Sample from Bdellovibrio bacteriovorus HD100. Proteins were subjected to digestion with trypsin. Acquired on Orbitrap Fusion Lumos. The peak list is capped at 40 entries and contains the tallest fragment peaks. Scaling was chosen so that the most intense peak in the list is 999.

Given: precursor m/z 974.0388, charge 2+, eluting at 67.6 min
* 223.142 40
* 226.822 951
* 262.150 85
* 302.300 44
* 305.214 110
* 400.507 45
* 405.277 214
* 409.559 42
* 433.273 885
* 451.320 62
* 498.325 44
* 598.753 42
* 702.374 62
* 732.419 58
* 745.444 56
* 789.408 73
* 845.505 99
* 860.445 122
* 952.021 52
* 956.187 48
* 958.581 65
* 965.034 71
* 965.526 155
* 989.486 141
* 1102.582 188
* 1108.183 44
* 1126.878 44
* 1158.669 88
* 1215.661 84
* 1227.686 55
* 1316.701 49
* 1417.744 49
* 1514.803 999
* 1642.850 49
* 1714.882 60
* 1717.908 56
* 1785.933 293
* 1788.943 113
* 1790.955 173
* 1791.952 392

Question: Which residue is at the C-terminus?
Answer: That is arginine (R).

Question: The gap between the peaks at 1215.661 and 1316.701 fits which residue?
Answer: The residue mass of threonine (T) is 101.048, which matches the gap of 101.040.

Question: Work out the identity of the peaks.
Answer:
mz,ion
262.150,y2
305.214,tag ion
405.277,a1
433.273,b1
702.374,y6
732.419,b4
789.408,y7
845.505,b5
860.445,y8
958.581,b6
965.034,p-H2O^2+
965.526,p-NH3^2+
989.486,y9
1102.582,y10
1158.669,b8
1215.661,y11
1227.686,b9-H2O
1316.701,y12
1417.744,y13
1514.803,y14

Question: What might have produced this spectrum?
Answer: [TMTpro]-QPTTIIEASPLTESR
Reliability: very strong

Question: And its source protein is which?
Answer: Outer membrane protein beta-barrel domain-containing protein (Bd1542, Q6MMT1), residues 83 to 97.

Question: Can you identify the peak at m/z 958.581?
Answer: That's b6 at m/z 958.581, in other words the first 6 residues (QPTTII), charge 1+.